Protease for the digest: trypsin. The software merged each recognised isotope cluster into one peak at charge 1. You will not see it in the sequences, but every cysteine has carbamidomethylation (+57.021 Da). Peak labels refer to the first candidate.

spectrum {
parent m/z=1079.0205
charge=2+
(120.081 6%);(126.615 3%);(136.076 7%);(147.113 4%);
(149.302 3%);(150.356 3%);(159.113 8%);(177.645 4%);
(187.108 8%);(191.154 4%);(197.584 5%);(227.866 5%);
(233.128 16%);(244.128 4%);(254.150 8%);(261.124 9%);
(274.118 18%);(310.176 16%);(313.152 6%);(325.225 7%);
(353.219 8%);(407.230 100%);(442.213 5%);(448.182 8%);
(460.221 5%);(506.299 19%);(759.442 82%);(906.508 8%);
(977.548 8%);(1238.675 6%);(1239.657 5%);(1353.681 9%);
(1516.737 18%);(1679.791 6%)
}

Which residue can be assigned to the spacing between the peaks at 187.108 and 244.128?
Gap 57.020: glycine (G), residue mass 57.021.

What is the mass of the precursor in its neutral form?
Neutral mass = 2 × (m/z − 1.00728) = 2156.026 Da.

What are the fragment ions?
y1 +K: 147.113
y2 +Y: 310.176
y3 +P: 407.230
y4 +V: 506.299
y7 +PGV: 759.442
y8 +F: 906.508
y9 +A: 977.548
y11 +NF: 1238.675
y12 +D: 1353.681
y13 +Y: 1516.737
y14 +Y: 1679.791
b2 +SV: 187.108
b3 +G: 244.128
b4-H2O: 313.152
b5-H2O: 460.221
a2: 159.113
int. PY-CO: 233.128
int. PGV: 254.150
int. PY: 261.124
int. PGVV: 353.219
int. DNFA: 448.182
F immonium: 120.081
Y immonium: 136.076

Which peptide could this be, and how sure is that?
SVGSFYYDNFAFPGVVPYK, probability 99%